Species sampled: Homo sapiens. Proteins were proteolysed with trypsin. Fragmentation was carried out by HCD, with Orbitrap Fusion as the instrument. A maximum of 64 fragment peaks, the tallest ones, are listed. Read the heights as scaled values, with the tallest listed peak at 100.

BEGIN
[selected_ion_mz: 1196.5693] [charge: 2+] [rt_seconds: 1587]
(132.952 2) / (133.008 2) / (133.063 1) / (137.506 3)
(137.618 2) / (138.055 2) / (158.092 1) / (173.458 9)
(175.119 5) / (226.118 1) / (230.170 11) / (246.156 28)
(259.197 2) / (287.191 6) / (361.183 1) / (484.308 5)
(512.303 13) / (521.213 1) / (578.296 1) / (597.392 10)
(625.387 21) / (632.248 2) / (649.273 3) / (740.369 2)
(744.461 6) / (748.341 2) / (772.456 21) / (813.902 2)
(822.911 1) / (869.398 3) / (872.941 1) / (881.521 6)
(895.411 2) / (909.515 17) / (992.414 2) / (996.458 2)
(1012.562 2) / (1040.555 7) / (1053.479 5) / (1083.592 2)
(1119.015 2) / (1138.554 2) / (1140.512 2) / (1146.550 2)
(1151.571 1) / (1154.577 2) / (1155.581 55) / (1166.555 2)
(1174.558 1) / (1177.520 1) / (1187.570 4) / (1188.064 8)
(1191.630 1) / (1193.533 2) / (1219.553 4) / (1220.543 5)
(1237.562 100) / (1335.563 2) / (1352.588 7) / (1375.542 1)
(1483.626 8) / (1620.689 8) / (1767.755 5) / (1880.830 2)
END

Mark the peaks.
175.12 (y1 +R); 246.16 (y2 +A); 361.18 (y3 +D); 521.21 (y4 +C(cam)); 649.27 (y5 +Q); 748.34 (y6 +V); 895.41 (y7 +F); 996.46 (y8 +T); 1053.48 (y9 +G); 1140.51 (y10 +S); 1237.56 (y11 +P); 1352.59 (y12 +D); 1483.63 (y13 +M); 1620.69 (y14 +H); 1767.76 (y15 +F); 1880.83 (y16 +L); 287.19 (b1 +(tmt)-G); 512.30 (b3 +PQ); 625.39 (b4 +L); 772.46 (b5 +F); 909.52 (b6 +H); 1040.56 (b7 +M); 1155.58 (b8 +D); 822.91 (b13²⁺); 158.09 (y1-NH3); 632.25 (y5-NH3); 1219.55 (y11-H2O); 1220.54 (y11-NH3); 1335.56 (y12-NH3); 1138.55 (b8-NH3); 740.37 (b12-H2O²⁺); 813.90 (b13-H2O²⁺); 259.20 (a1); 484.31 (a3); 597.39 (a4); 744.46 (a5); 881.52 (a6); 1012.56 (a7); 1187.57 (prec-H2O²⁺); 1188.06 (prec-NH3²⁺); 226.12 (int PQ); 230.17 (tag ion)

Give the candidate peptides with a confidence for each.
1. (tmt)-GPQLFHMDPSGTFVQC(cam)DAR, 99%

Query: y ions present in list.
y1, y2, y3, y4, y5, y6, y7, y8, y9, y10, y11, y12, y13, y14, y15 and y16.

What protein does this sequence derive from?
Proteasome subunit alpha type-5 (PSMA5, P28066), residues 150 to 168.

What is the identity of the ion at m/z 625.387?
m/z 625.387 is labelled b4, which refers to the first 4 residues (GPQL), charge 1+.